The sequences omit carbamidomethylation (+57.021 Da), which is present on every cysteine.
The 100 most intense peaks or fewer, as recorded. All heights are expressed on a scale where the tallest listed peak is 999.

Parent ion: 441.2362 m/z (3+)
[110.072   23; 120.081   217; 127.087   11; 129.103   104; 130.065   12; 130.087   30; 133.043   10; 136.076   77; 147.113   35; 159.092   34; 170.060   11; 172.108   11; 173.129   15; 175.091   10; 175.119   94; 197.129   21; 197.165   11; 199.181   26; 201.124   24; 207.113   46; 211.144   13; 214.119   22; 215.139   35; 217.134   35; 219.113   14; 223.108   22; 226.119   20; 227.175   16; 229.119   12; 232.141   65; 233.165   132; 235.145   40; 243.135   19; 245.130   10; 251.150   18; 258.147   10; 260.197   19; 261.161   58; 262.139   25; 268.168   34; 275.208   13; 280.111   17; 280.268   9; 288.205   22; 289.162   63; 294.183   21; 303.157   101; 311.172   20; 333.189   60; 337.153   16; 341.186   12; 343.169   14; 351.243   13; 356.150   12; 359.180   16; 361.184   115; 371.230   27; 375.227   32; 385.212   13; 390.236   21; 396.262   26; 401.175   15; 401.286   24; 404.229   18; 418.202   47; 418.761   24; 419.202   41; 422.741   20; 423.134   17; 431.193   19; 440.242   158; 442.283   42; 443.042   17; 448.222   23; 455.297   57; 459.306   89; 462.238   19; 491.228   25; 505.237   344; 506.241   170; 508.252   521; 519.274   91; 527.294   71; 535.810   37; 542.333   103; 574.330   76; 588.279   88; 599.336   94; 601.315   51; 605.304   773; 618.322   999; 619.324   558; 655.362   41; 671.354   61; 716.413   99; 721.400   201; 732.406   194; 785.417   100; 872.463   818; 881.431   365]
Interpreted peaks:
175.119	y1 +R
232.141	y2 +G
361.184	y3 +E
508.252	y4 +F
605.304	y5 +P
303.157	y5^2+
872.463	y8 +PGI
491.228	y4-17
588.279	y5-17
207.113	a2
268.168	internal PGI
396.262	internal KPGI
431.193	internal PFEG
120.081	imm F
Match: FSSKPGIPFEGR, probability 0.99
Mods: none
Molecular formula: C61H92N16O17
Calculated monoisotopic mass: 1320.6826 Da
Mass error: +3.1 ppm
Matched intensity: 34%
Backbone bonds with an ion: 6 of 11
Protein's organism: Toxoplasma gondii
Precursor neutral mass: 1320.687 Da

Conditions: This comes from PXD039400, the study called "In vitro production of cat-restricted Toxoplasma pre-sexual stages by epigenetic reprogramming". Organisms in this study: Homo sapiens and Toxoplasma gondii RH. Sample details: strain: RH AP2XII-1 mAID / AP2XI-2 mAID; material: infected human foreskin fibroblast cells; genotype: AP2XII-1 and AP2XI-2 conditional double knockdown (auxin-inducible degron); treatment: indole-3-acetic acid (AP2 depletion); time: 48 h; medium: DMEM with 10% fetal bovine serum. Protein digestion was performed with trypsin. The data come from Q Exactive HF.